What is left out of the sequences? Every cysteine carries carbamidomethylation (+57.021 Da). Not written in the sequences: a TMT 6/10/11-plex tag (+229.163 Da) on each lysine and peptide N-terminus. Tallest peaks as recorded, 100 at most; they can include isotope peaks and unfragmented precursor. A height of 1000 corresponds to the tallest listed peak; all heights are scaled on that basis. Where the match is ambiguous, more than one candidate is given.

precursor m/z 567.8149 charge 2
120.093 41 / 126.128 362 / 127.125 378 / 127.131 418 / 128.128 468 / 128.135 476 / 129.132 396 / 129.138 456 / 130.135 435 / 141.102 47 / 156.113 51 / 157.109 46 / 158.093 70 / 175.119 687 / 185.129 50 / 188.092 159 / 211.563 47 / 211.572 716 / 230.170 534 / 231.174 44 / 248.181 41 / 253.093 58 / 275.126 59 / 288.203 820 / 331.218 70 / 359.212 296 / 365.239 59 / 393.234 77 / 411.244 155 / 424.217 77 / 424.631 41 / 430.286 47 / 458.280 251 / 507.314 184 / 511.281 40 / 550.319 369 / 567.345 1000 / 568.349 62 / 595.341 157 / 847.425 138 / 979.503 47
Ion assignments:
y1 175.12
y2 288.20
b1 359.21
b2 458.28
b3 595.34
b5 847.43
b5++ 424.22
y1-H2O 157.11
y1-NH3 158.09
a1 331.22
a2 430.29
int. HD 253.09
int. HH 275.13
intact tag 230.17
reporter 126.13
reporter 127.13
reporter 127.13
reporter 128.13
reporter 128.14
reporter 129.13
reporter 129.14
reporter 130.14
intact tag 13C 231.17
What it could be:
1. EVHHDIR - 0.95
Precursor error: +0.7 ppm | Matched intensity: 68% | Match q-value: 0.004 | Protein match: Coxsackievirus and adenovirus receptor homolog (Cxadr, P97792) | Location: 272-278 | Precursor neutral mass: 1133.615 Da | Order taken from the database: H4-D5

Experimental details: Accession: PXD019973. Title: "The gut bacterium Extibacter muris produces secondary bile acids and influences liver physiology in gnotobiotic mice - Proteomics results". Derived from Mus musculus. Mice were colonized from birth with the minimal microbiota Oligo-MM with or without Extibacter muris and fed a low-fat or high-fat diet for eight weeks. Liver proteomes were measured by TMT-labelled untargeted proteomics to assess the effect of E. muris colonization. Experimental condition: material: liver. Digestion was done with trypsin. Spectrometer: Q Exactive HF.